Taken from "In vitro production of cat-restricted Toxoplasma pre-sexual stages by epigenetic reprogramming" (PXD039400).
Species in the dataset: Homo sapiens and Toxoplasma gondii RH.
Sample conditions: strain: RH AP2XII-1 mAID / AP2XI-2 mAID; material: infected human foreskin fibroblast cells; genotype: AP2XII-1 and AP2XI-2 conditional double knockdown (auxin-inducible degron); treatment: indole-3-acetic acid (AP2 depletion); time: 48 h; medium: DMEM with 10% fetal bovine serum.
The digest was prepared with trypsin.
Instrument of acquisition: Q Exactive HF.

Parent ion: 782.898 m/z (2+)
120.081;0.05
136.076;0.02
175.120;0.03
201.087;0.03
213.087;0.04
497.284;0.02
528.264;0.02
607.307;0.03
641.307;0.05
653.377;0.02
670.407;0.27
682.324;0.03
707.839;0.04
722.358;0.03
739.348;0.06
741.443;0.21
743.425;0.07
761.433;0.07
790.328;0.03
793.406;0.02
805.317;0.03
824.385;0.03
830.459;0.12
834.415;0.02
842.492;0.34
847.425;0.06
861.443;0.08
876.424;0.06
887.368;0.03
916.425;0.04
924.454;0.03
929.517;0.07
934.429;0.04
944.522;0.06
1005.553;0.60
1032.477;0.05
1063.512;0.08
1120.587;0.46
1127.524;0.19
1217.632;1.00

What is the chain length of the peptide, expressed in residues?
Residue count: 13.

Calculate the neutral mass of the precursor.
It is 1563.781 Da, since (m/z − 1.00728) × 2 gives that value.

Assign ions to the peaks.
imm F = 120.08, imm Y = 136.08, y1 = 175.12, b2 = 201.09, internal-PD = 213.09, y5-NH3 = 653.38, y5 = 670.41, y6 = 741.44, y7 = 842.49, y8 = 1005.55, y9 = 1120.59, y10 = 1217.63

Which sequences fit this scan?
EAFPDYTAPLWVR (confident)

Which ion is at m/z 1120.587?
The peak at m/z 1120.587 belongs to y9, i.e. the last 9 residues (DYTAPLWVR), charge 1+.

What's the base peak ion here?
The ion at m/z 1217.632 is y10, corresponding to the last 10 residues (PDYTAPLWVR), charge 1+.

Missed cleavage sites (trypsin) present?
The peptide contains none.